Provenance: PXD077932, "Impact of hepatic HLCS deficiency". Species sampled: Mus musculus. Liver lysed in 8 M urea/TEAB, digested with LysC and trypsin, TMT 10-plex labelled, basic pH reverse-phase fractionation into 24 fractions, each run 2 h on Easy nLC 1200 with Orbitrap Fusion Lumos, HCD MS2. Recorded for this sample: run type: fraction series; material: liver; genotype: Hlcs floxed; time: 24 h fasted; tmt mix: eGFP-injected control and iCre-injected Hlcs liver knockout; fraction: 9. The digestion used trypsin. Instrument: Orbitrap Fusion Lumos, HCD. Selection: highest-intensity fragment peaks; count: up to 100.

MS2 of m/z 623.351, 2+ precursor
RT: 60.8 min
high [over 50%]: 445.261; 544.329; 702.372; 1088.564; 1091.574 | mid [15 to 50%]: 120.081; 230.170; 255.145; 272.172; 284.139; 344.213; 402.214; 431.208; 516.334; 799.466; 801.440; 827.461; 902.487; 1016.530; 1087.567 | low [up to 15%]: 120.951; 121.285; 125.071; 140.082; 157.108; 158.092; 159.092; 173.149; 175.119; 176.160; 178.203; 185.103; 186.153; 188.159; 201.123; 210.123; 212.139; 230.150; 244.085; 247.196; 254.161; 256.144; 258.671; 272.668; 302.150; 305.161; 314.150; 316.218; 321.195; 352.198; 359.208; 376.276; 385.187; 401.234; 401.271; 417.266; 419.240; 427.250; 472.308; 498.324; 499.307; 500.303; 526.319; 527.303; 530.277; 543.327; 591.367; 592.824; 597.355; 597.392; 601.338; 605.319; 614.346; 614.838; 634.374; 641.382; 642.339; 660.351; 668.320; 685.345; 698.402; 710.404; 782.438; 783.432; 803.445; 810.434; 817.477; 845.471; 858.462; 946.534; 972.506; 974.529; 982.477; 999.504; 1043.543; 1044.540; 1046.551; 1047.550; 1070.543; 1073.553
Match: (tmt)-NTVPWFPR
Probability: 99%
PTMs: a TMT 6/10/11-plex tag on the N-terminus
Molecular formula: C57[13C]4H89N14[15N]O13
Share of listed intensity explained: 65%
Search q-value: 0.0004
Source protein: Phenylalanine-4-hydroxylase (Pah, P16331)
Location: 116-123
Species: Mus musculus
Measured neutral mass: 1244.687 Da
Residues whose order the peaks leave open: none
Peaks accounted for:
| m/z | ion |
|---|---|
| 544.33 | b3 |
| 702.37 | y5 |
| 445.26 | b2 |
| 255.15 | y2-NH3 |
| 827.46 | b5 |
| 230.17 | tag ion |
| 284.14 | int PW |
| 120.08 | imm(F) |
| 799.47 | a5 |
| 272.17 | y2 |
| 902.49 | y7 |
| 344.21 | b1 |
| 516.33 | a3 |
| 402.21 | y3-NH3 |
| 431.21 | int PWF |
| 801.44 | y6 |
| 685.35 | y5-NH3 |
| 974.53 | b6 |
| 175.12 | y1 |
| 946.53 | a6 |
| 417.27 | a2 |
| 614.84 | p-NH3(2+) |
| 256.14 | int PW-CO |
| 526.32 | b3-H2O |
| 641.38 | b4 |
| 419.24 | y3 |
| 316.22 | a1 |
| 158.09 | y1-NH3 |
| 427.25 | b2-H2O |
| 605.32 | y4 |
| 614.35 | p-H2O(2+) |
| 159.09 | imm(W) |
| 527.30 | b3-NH3 |
| 201.12 | int TV |
| 254.16 | y2-H2O |
| 157.11 | y1-H2O |
| 810.43 | b5-NH3 |
| 530.28 | int VPWF |